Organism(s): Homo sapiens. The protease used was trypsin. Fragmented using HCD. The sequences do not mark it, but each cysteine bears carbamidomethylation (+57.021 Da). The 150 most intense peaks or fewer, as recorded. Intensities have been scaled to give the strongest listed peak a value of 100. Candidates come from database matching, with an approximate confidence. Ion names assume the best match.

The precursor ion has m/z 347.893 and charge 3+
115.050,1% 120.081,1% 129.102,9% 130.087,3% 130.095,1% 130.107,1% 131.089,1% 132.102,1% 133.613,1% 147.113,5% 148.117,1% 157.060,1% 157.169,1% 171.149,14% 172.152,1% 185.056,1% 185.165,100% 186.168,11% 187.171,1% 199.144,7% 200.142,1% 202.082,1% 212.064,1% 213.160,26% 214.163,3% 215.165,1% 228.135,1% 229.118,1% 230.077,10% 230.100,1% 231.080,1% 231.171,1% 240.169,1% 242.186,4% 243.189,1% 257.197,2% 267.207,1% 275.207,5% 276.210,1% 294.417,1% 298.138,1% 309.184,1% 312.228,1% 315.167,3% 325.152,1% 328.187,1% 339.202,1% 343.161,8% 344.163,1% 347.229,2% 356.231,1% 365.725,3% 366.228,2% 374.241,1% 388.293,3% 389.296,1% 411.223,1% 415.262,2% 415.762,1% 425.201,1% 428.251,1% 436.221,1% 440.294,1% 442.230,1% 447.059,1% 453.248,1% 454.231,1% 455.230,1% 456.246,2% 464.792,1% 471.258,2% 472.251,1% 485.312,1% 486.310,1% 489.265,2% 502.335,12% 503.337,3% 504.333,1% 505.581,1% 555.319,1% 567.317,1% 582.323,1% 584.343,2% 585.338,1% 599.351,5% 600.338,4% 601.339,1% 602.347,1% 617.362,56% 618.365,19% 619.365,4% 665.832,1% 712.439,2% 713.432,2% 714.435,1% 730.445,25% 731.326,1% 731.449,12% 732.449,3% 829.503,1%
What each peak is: 129.102 is y1-H2O, 130.087 is y1-NH3, 130.107 is y1-H2O M+1, 131.089 is y1-NH3 M+1, 147.113 is y1, 148.117 is y1 M+1, 171.149 is int. VV-CO, 172.152 is int. VV-CO M+1, 185.165 is a2, 186.168 is a2 M+1, 187.171 is a2 M+2, 199.144 is int. VV, 202.082 is int. N(+0.98)N-CO, 213.160 is b2, 214.163 is b2 M+1, 215.165 is b2 M+2, 228.135 is int. NL, 229.118 is int. LN(+0.98), 230.077 is int. N(+0.98)N, 231.080 is int. N(+0.98)N M+1, 242.186 is int. LK, 243.189 is int. LK M+1, 257.197 is y2-H2O, 275.207 is y2, 276.210 is y2 M+1, 309.184 is y5++, 312.228 is b3, 328.187 is int. VLN(+0.98), 343.161 is int. LN(+0.98)N, 344.163 is int. LN(+0.98)N M+1, 356.231 is int. NLK, 365.725 is y6++, 366.228 is y6++ M+1, 388.293 is y3, 389.296 is y3 M+1, 415.262 is y7++, 415.762 is y7++ M+1, 442.230 is int. VLN(+0.98)N, 456.246 is int. LN(+0.98)NL, 464.792 is y8++, 471.258 is int. N(+0.98)NLK, 485.312 is y4-NH3, 502.335 is y4, 503.337 is y4 M+1, 600.338 is y5-NH3, 601.339 is y5-NH3 M+1, 617.362 is y5, 618.365 is y5 M+1, 619.365 is y5 M+2, 730.445 is y6, 731.449 is y6 M+1, 732.449 is y6 M+2
Peptide matches:
  LVVLN(+0.98)NLKK (0.98)
Modifications: deamidation on N5
Matched intensity: 91%
Protein: Volume-regulated anion channel subunit LRRC8B (LRRC8B, Q6P9F7)
Species: Homo sapiens
Measured neutral mass: 1040.657 Da
Order taken from the database: none